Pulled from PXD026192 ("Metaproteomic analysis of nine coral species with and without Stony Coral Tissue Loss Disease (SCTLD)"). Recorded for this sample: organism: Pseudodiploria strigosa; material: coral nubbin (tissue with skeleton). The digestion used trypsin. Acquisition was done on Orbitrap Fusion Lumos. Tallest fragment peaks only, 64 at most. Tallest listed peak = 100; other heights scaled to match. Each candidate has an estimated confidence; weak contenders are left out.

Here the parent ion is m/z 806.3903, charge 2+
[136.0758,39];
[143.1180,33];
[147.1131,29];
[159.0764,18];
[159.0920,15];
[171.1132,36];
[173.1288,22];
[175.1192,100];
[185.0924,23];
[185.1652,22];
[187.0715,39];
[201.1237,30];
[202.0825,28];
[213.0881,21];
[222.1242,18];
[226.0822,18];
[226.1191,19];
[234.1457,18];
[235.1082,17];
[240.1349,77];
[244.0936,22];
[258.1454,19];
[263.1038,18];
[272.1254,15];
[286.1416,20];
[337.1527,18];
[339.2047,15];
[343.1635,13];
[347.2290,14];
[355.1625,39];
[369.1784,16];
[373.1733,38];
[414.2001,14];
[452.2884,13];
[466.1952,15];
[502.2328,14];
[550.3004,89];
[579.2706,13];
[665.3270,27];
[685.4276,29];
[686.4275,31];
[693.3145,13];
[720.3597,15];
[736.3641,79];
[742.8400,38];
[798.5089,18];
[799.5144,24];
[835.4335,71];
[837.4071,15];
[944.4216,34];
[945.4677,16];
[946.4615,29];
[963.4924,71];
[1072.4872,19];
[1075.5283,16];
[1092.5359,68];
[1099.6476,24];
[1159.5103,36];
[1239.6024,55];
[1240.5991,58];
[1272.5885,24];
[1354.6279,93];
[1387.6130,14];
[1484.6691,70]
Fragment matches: 175.1192 -> y1 +R; 550.3004 -> y4 +FID; 665.3270 -> y5 +D; 736.3641 -> y6 +A; 835.4335 -> y7 +V; 963.4924 -> y8 +Q; 1092.5359 -> y9 +E; 1239.6024 -> y10 +F; 1354.6279 -> y11 +D; 258.1454 -> b2 +EK; 373.1733 -> b3 +D; 946.4615 -> y8-NH3; 240.1349 -> b2-H2O; 355.1625 -> b3-H2O; 502.2328 -> b4-H2O; 143.1180 -> int. VA-CO; 159.0764 -> int. AD-CO; 171.1132 -> int. VA; 187.0715 -> int. AD; 235.1082 -> int. DF-CO; 263.1038 -> int. DF; 286.1416 -> int. VAD; 414.2001 -> int. QVAD; 1240.5991 -> y10 isotope
Top hit: EKDFEQVADFIDR (prob. 99%)
Mods: none
Chemical formula: C71H106N18O25
Monoisotopic mass: 1610.7577 Da
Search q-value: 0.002
Precursor neutral mass: 1610.766 Da